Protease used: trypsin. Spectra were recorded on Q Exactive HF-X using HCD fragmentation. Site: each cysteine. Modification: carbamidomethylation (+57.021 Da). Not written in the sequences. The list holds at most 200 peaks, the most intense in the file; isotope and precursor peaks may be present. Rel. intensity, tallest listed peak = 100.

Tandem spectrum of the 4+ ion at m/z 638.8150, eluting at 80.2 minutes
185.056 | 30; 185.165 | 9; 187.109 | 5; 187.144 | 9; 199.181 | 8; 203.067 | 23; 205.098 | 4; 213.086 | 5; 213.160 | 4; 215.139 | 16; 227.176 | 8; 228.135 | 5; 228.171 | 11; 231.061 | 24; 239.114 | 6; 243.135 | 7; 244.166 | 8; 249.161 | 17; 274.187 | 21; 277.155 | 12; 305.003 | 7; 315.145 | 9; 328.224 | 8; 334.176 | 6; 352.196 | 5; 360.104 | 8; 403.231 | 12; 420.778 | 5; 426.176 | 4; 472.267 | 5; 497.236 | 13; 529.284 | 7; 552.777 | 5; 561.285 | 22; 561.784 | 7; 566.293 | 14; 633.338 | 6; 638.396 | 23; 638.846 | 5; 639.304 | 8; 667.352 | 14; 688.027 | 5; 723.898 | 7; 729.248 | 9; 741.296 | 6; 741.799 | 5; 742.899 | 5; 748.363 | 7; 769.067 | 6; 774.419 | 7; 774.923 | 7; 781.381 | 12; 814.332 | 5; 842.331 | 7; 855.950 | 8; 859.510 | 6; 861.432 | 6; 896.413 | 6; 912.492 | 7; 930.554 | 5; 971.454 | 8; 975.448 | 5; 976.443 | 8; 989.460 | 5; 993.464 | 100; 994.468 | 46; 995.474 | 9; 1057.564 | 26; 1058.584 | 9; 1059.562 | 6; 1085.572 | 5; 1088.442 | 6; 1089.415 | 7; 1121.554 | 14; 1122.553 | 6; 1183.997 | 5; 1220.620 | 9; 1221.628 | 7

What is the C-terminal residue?
Arginine, i.e. R.

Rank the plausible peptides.
DDEMTHLYTLIVKPDNTYEVR (99%)

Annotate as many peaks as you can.
mz,ion
185.165,int. IV-CO
187.144,int. TL-CO
199.181,int. LI-CO
203.067,a2
213.086,int. PD
213.160,int. IV
215.139,int. TL
227.176,int. LI
228.171,int. VK
231.061,b2
239.114,int. TH
249.161,int. LY-CO
274.187,y2
277.155,int. LY
328.224,int. TLI
334.176,y5++
352.196,int. THL
360.104,b3
403.231,y3
497.236,y8++
552.777,y9-NH3++
561.285,y9++
561.784,y9++ M+1
566.293,y4
667.352,y5
688.027,y17+++
723.898,y12++
729.248,b6
774.419,y13++
774.923,y13++ M+1
781.381,y6
842.331,b7
855.950,y14++
896.413,y7
912.492,y15++
975.448,y8-H2O
976.443,y8-NH3
993.464,y8
994.468,y8 M+1
995.474,y8 M+2
1088.442,b9-H2O
1121.554,y9
1122.553,y9 M+1
1220.620,y10
1221.628,y10 M+1

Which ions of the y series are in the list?
y2, y3, y4, y5, y6, y7, y8, y9, y10, y12, y13, y14, y15 and y17.